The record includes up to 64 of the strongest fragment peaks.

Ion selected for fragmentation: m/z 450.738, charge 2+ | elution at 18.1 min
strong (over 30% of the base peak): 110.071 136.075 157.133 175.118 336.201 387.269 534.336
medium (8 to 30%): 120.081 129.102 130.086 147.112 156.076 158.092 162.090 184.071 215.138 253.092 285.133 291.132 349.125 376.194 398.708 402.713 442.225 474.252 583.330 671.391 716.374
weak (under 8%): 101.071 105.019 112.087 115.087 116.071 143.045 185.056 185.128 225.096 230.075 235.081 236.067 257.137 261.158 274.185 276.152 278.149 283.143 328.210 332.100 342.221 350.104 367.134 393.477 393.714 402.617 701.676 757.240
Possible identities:
1. NDHFIVR | 99%
Monoisotopic mass: 899.4613 Da
Share of listed intensity explained: 56%
Bonds covered: 6 of 6
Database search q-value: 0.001
From protein: AAA family ATPase (DASC09_051780, A0AAV5QSQ0)
Matched peaks:
- y1, 175.118
- y2, 274.185
- y3, 387.269
- y4, 534.336
- y5, 671.391
- y5++, 336.201
- y6++, 393.714
- b2, 230.075
- b3, 367.134
- y1-NH3, 158.092
- b3-H2O, 349.125
- b3-NH3, 350.104
- p-NH3++, 442.225
- int(DH-CO), 225.096
- int(DH), 253.092
- int(HF-CO), 257.137
- int(FI), 261.158
- int(HF), 285.133
- Imm-H, 110.071
- Imm-R-NH3, 112.087
- Imm-F, 120.081

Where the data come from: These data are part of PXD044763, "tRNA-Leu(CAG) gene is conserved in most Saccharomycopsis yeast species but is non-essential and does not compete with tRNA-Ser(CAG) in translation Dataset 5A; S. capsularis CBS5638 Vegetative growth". The sample is from Saccharomycopsis capsularis. Sample conditions: strain: CBS5638; material: cells; time: 3 days (vegetative growth); medium: YPD agar. The protease used was trypsin. Instrument: Q Exactive (fragmentation by HCD).